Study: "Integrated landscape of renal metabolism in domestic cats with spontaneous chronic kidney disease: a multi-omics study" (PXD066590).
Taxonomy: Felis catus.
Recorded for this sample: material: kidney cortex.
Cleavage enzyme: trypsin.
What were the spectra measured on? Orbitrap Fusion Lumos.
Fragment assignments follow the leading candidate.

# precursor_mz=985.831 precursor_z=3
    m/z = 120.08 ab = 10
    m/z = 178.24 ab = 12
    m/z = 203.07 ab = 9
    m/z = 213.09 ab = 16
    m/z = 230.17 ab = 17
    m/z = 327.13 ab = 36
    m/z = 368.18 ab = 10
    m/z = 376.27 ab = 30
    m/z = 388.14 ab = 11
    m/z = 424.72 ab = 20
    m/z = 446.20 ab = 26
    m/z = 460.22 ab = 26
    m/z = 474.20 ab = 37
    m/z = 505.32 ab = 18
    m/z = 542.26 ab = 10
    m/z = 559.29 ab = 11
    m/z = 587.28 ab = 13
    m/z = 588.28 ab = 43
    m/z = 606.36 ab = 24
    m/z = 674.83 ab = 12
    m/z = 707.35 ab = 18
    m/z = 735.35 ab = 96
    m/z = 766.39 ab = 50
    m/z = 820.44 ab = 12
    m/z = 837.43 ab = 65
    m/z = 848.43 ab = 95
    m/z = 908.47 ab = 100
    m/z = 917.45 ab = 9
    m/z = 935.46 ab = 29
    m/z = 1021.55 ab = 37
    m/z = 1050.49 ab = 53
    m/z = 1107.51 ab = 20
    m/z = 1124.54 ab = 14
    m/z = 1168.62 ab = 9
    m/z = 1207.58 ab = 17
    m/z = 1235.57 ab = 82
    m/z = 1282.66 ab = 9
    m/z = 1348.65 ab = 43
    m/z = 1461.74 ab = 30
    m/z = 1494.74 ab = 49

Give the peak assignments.
immonium F 120.08 | internal-SD 203.07 | internal-PD 213.09 | intact tag 230.17 | internal-PDN 327.13 | y1 376.27 | internal-SDGQ 388.14 | b2 460.22 | internal-PDNF 474.20 | y2 505.32 | internal-PDNFI 587.28 | b3 588.28 | y3 606.36 | a4 707.35 | b4 735.35 | y4 766.39 | a5 820.44 | y5 837.43 | b5 848.43 | y6 908.47 | b6-H2O 917.45 | b6 935.46 | y7 1021.55 | b7 1050.49 | b8 1107.51 | y8 1168.62 | a9 1207.58 | b9 1235.57 | y9 1282.66 | b10 1348.65 | b11 1461.74 | y11 1494.74

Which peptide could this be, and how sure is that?
  [TMT6plex]-DDQFLSDGQLLPDNFIAAC[Carbamidomethyl]TEK[TMT6plex] | 99%

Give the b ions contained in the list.
b2, b3, b4, b5, b6, b7, b8, b9, b10 and b11.

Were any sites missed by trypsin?
None.

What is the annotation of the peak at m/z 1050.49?
m/z: 1050.49 | Ion: b7 | Description: the first 7 residues (DDQFLSD), charge 1+

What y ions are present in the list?
y1, y2, y3, y4, y5, y6, y7, y8, y9 and y11.